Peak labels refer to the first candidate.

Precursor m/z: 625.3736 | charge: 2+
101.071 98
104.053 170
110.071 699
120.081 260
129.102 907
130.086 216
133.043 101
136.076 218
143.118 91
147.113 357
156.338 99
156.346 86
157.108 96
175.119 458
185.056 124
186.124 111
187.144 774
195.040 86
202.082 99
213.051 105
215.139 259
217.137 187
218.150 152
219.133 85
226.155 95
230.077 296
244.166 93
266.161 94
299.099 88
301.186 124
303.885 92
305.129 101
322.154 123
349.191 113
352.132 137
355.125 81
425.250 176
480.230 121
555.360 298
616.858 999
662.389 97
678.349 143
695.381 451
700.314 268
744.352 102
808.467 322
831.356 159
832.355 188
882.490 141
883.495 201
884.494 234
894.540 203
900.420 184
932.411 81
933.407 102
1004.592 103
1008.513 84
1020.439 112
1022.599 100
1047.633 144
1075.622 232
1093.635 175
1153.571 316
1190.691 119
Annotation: [(616.858, "parent-NH3^2"), (175.119, "y1"), (695.381, "b7"), (808.467, "b8"), (555.360, "y5"), (1075.622, "b11"), (894.540, "y8"), (425.250, "y4-NH3"), (1093.635, "y11"), (1047.633, "a11"), (678.349, "b7-NH3"), (1004.592, "b10"), (1022.599, "y10"), (157.108, "y1-H2O")]
Candidates, best first:
#1 RAGAPLEIPVAR (confidence 99%)
Chemical formula: C55H96N18O15; Precursor mass error: +1.9 ppm; Bond coverage: 7 of 11; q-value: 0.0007; Protein: Striated muscle preferentially expressed protein kinase (SPEG, Q15772); Protein's organism: Homo sapiens; Order not shown by the fragments: G3-A4, P5-E7, P9-V10
Further peaks fit a co-eluting peptide: DNSTMGYMMAK (2+, m/z 624.76): y1 147.113, y2 218.150, b2 230.077, y3 349.191, y4 480.230, y6 700.314, y7 831.356

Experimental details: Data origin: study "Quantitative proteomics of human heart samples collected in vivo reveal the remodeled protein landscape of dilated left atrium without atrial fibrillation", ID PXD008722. Derived from Homo sapiens. Sample details: material: right atrium biopsy; clinical group: mitral valve regurgitation; fraction: 5. Peptides were generated by digestion with trypsin. The instrument was Q Exactive, and the fragmentation method was HCD.